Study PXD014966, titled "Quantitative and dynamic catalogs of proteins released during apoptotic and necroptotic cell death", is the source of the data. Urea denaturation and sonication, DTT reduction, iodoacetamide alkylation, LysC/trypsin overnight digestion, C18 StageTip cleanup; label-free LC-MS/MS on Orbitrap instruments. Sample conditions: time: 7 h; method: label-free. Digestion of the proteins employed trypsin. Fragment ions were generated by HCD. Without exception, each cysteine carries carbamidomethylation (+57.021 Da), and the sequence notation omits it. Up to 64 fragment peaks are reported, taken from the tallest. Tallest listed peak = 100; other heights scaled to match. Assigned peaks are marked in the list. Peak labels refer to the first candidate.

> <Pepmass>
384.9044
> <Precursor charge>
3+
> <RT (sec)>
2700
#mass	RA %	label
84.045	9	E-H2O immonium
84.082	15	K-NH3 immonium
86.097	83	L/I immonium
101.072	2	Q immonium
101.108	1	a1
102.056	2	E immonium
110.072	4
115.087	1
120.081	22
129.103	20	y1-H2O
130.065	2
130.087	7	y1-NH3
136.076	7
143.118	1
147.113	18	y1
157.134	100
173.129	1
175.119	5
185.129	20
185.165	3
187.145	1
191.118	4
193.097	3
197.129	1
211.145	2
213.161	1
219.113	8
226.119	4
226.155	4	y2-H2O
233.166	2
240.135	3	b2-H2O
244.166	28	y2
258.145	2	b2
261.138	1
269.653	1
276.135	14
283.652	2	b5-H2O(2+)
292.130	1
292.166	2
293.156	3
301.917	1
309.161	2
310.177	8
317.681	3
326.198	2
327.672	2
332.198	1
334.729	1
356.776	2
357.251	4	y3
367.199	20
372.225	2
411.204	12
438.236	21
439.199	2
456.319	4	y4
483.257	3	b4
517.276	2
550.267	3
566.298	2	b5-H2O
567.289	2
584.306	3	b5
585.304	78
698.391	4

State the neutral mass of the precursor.
1151.691 Da, the result of (m/z minus 1.00728) times 3.

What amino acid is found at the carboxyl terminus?
Lysine (K).

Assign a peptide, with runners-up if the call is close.
KEPQTLVIPK - 99%